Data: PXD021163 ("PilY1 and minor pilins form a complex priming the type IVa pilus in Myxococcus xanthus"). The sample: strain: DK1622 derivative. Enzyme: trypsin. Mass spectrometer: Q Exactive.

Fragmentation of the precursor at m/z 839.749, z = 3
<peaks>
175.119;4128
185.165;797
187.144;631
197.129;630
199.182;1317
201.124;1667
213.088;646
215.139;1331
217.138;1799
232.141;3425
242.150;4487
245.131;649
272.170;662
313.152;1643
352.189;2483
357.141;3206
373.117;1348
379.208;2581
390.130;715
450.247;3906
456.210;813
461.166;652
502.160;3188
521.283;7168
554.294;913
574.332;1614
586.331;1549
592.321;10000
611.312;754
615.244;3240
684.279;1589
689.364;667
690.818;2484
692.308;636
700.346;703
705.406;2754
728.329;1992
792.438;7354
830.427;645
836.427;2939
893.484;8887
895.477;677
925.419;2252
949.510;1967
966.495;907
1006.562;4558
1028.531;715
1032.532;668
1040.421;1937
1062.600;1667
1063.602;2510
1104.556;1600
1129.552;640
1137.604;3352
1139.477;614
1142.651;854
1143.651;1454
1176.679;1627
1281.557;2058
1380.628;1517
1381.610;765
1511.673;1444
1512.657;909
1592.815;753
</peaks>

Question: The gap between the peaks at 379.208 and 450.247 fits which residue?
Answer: Gap 71.039: alanine (A), residue mass 71.037.

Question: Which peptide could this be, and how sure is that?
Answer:
1. LQPSQGGPC[Carbamidomethyl]PSGDVMLTSLAAAFGR | confident, 99%

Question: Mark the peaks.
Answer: 175.119 [y1]; 187.144 [internal-LT-CO]; 197.129 [internal-LT-H2O]; 201.124 [internal-SL]; 215.139 [internal-LT]; 217.138 [internal-ML-CO]; 232.141 [y2]; 242.150 [b2]; 245.131 [internal-ML]; 313.152 [internal-QPS]; 357.141 [internal-PSGD]; 379.208 [y3]; 450.247 [y4]; 456.210 [internal-PSGDV]; 521.283 [y5]; 554.294 [b5]; 592.321 [y6]; 611.312 [b6]; 705.406 [y7]; 792.438 [y8]; 893.484 [y9]; 925.419 [b9]; 1006.562 [y10]; 1129.552 [y23-H2O^2]; 1137.604 [y11]; 1281.557 [b13]; 1380.628 [b14]; 1511.673 [b15]; 1592.815 [y16]